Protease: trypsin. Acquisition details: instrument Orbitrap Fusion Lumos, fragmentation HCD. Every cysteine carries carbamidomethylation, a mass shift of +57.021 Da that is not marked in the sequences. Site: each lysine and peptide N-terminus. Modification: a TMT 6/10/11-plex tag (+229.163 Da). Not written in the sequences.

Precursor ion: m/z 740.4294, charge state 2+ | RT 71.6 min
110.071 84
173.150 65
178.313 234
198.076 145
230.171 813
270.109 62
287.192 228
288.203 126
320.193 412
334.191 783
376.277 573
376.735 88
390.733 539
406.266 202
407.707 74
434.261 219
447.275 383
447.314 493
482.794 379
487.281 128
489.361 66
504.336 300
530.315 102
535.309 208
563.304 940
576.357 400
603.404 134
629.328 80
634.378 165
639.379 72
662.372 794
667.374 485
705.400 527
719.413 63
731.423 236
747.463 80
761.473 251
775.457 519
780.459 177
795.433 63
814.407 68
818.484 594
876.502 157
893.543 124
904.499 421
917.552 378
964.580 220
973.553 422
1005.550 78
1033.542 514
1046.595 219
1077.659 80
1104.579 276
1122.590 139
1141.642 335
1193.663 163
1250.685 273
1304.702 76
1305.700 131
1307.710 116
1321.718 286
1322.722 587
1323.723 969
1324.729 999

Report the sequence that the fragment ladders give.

The neutral mass of the precursor (m/z 740.4294, 2+) is 1478.844 Da.

The y series goes from the C-terminus, and its starting value is water plus a proton (19.018):
y1 376.277: +357.259 = K(+229.16)
y2 447.314: +71.037 = A
y3 576.357: +129.043 = E
y4 705.400: +129.043 = E
y5 818.484: +113.084 = L/I
y6 917.552: +99.068 = V
y7 1046.595: +129.043 = E
y8 1193.663: +147.068 = F
From the final y ion to the full peptide (MH+): 286.19 = G with the terminal +229.16

The b ladder begins at 1.007 (a proton) and is read from the N-terminus:
b1 287.192: +286.185 = G with the terminal +229.16
b2 434.261: +147.069 = F
b3 563.304: +129.043 = E
b4 662.372: +99.068 = V
b5 775.457: +113.085 = L/I
b6 904.499: +129.042 = E
b7 1033.542: +129.043 = E
b8 1104.579: +71.037 = A
End of the b ladder to MH+ - H2O: 357.26 = K(+229.16)

The sequence assigned to this spectrum is GFEVIEEAK, and its computed mass is 1478.839 Da. The mass differences alone cannot distinguish L from I.

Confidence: near certain, 99%
Matched peaks: y1 = 376.277, y2 = 447.314, y3 = 576.357, y4 = 705.400, y5 = 818.484, y6 = 917.552, y7 = 1046.595, y8 = 1193.663, b1 = 287.192, b2 = 434.261, b3 = 563.304, b4 = 662.372, b5 = 775.457, b6 = 904.499, b7 = 1033.542, b8 = 1104.579, a2 = 406.266, a3 = 535.309, a4 = 634.378, a5 = 747.463, a6 = 876.502, a7 = 1005.550, parent-H2O 2+ = 731.423, tag ion = 230.171